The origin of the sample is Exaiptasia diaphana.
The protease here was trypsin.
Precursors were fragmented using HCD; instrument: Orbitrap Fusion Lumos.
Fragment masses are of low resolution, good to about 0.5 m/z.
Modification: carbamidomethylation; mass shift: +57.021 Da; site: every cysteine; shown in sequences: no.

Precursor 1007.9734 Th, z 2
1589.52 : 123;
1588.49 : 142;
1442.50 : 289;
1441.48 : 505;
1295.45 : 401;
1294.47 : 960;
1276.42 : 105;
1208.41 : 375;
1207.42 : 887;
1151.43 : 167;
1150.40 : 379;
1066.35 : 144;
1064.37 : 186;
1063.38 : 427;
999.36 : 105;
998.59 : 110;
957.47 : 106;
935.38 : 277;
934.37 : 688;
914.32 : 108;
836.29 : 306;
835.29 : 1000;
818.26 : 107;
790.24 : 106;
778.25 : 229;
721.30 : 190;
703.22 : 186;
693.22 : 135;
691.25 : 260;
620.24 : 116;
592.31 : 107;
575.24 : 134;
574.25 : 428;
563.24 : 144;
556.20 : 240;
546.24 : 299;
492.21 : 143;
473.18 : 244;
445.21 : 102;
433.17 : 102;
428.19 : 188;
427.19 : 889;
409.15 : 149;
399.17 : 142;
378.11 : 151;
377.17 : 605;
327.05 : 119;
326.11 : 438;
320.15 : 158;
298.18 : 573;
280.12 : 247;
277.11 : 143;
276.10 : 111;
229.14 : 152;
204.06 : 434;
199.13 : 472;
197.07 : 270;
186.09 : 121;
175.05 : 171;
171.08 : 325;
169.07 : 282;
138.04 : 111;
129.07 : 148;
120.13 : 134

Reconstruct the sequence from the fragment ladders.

The precursor has m/z 1007.9734 and charge 2+, which gives a neutral mass of 2013.932 Da.

The y ladder begins at 19.018 (water plus a proton) and is read from the C-terminus:
y1 175.05: +156.03 = R
y2 276.10: +101.05 = T
y3 377.17: +101.07 = T
y4 492.21: +115.04 = D
y5 563.24: +71.03 = A
y? 691.25: +128.01 = a gap that could be K/Q, or A + G
y? 778.25: +87.00 = S
y? 835.29: +57.04 = G
y? 934.37: +99.08 = V
y? 1063.38: +129.01 = E
y? 1150.40: +87.02 = S
y? 1207.42: +57.02 = G
y? 1294.47: +87.05 = S
y? 1441.48: +147.01 = F
Interval from the last y ion to the full peptide (MH+): 573.46 = a gap (residues unknown)

b ions read from the N-terminal end; the starting point is a proton (1.007):
b2 199.13: +198.12 = a gap that could be P + T, or V + V
b3 298.18: +99.05 = V
b4 427.19: +129.01 = E
b5 574.25: +147.06 = F
b6 721.30: +147.05 = F

That gives [198.12 Da]VEFFSGSEVGS[128.01 Da]ADTTR; these steps do not settle the rest.

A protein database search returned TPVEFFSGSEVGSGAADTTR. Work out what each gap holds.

198.12 = TP (calculated 198.100)
128.01 = GA (calculated 128.059)
Total: 2013.928 Da calculated, 2013.932 Da from the precursor.

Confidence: 0.99
Marked peaks:
120.13,imm. F
171.08,a2
175.05,y1
199.13,b2
276.10,y2
280.12,b3-18
298.18,b3
377.17,y3
378.11,y3 M+1
399.17,a4
409.15,b4-18
427.19,b4
428.19,b4 M+1
492.21,y4
546.24,a5
556.20,b5-18
563.24,y5
574.25,b5
575.24,b5 M+1
691.25,y7
693.22,a6
703.22,b6-18
721.30,b6
778.25,y8
790.24,b7-18
818.26,y9-17
835.29,y9
836.29,y9 M+1
934.37,y10
935.38,y10 M+1
957.47,y19^2
1063.38,y11
1064.37,y11 M+1
1150.40,y12
1151.43,y12 M+1
1207.42,y13
1208.41,y13 M+1
1276.42,y14-18
1294.47,y14
1295.45,y14 M+1
1441.48,y15
1442.50,y15 M+1